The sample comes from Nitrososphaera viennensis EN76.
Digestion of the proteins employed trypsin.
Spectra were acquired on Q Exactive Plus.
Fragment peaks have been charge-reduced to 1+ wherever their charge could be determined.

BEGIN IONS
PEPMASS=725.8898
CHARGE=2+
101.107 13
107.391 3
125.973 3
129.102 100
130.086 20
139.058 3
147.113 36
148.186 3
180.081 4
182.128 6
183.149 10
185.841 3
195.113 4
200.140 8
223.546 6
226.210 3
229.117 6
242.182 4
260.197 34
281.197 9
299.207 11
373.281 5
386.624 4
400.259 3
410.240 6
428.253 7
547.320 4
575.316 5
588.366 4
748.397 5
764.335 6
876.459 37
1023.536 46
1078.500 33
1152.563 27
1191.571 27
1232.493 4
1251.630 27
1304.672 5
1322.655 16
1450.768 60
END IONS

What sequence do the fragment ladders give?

Charge 2+ and m/z 725.8898 put the neutral mass of the precursor at 1449.765 Da.

y-ion series, C-terminus onward, starting at 19.018 (water plus a proton):
y1 147.113: +128.095 = K
y2 260.197: +113.084 = L/I
y3 373.281: +113.084 = L/I
y? 588.366: +215.085 = a gap consistent with N + T, or Q + S
y? 748.397: +160.031 = C(+57.02)
y? 876.459: +128.062 = a gap consistent with Q, or A + G
y? 1023.536: +147.077 = F
y? 1152.563: +129.027 = E
y? 1251.630: +99.067 = V
y? 1322.655: +71.025 = A
The whole peptide (MH+) lies 128.12 above the last y ion, matching K

We read the b series from the N-terminus, starting from a proton (1.007):
b2 200.140: +199.133 = a gap consistent with A + K
b3 299.207: +99.067 = V
b4 428.253: +129.046 = E
b5 575.316: +147.063 = F
b? 1078.500: +503.184 = a gap (residues unknown)
b? 1191.571: +113.071 = L/I
b? 1304.672: +113.101 = L/I
Last b ion to whole peptide (MH+, less water): 128.09 = K

Reading, N- to C-terminus: KAVEF[128.062 Da]C(+57.02)[215.085 Da]LLK (unresolved stretches are given as masses). L = Leu or Ile.

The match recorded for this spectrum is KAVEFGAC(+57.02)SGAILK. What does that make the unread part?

The gap of 128.062 is GA, calculated 128.059.
The gap of 215.085 is SGA, calculated 215.091.
Whole peptide: calculated 1449.765 Da, measured 1449.765.

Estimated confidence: 99%
Peak labels:
y1	147.113
y2	260.197
y3	373.281
y6	588.366
y7	748.397
y9	876.459
y10	1023.536
y11	1152.563
y12	1251.630
y13	1322.655
b2	200.140
b3	299.207
b4	428.253
b5	575.316
b11	1078.500
b12	1191.571
b13	1304.672
y1-H2O	129.102
y1-NH3	130.086
b2-H2O	182.128
b3-H2O	281.197
b4-H2O	410.240
a1	101.107
a5	547.320
parent	1450.768
int. VE	229.117